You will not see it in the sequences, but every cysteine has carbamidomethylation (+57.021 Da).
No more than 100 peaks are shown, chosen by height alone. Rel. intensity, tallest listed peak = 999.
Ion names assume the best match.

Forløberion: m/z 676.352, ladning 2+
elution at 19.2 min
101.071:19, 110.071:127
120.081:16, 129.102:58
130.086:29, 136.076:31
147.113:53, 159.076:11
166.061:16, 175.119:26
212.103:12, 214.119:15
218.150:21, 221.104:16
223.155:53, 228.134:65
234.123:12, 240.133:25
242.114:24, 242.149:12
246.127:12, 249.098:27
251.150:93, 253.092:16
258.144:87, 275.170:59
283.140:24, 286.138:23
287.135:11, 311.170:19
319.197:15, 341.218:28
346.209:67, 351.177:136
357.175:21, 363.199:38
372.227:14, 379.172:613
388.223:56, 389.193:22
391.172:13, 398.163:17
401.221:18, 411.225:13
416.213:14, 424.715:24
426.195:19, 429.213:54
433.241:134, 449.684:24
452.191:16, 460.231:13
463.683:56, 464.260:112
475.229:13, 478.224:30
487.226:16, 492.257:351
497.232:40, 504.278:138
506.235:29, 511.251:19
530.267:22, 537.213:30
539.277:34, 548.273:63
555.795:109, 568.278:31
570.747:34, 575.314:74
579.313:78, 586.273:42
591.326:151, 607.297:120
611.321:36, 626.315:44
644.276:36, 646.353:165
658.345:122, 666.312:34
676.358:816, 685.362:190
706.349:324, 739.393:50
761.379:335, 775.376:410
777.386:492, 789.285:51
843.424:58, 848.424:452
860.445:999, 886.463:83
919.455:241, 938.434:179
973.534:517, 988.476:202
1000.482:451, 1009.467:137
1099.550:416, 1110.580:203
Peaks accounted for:
101.071: immonium Q
110.071: immonium H
129.102: y1-H2O
130.086: y1-NH3
147.113: y1
159.076: int AS
214.119: a2
223.155: int HI-CO
242.114: b2
251.150: int HI
258.144: y2-NH3
275.170: y2
286.138: int VDA
287.135: int SAQ
346.209: y3
351.177: a3
357.175: int VDAA
379.172: b3
389.193: b7++
416.213: y4-NH3
424.715: b8++
433.241: y4
460.231: b9++
464.260: a4
475.229: b4-NH3
492.257: b4
504.278: y5
530.267: b11-H2O++
539.277: b11++
555.795: y11++
575.314: y6
591.326: b5
611.321: y12-NH3++
646.353: y7
706.349: b6
761.379: y8
777.386: b7
843.424: y9-NH3
848.424: b8
860.445: y9
919.455: b9
973.534: y10
988.476: b10-H2O
1110.580: y11
Suggested sequence: [Acetyl]-AQHIVDAAASAQK
P(correct): 0.99
Close rivals: none found
PTMs: acetylation on the N-terminus
Formula: C57H94N18O20
Theoretical neutral mass: 1350.6892 Da
Share of listed intensity explained: 61%
Cleavages seen: 11 of 12
Protein match: FAD-binding domain-containing protein (PPAR00522_LOCUS5801, A0A7S0UUD0)
Order taken from the database: A1-Q2

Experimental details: Taxon: Polytomella sp. SAG 198.80. Experimental condition: strain: SAG 198.80; material: cells; medium: HBP medium with butyrate (1 gC/L); time: exponential growth phase. The proteins had been digested by trypsin. Which instrument? Q Exactive HF.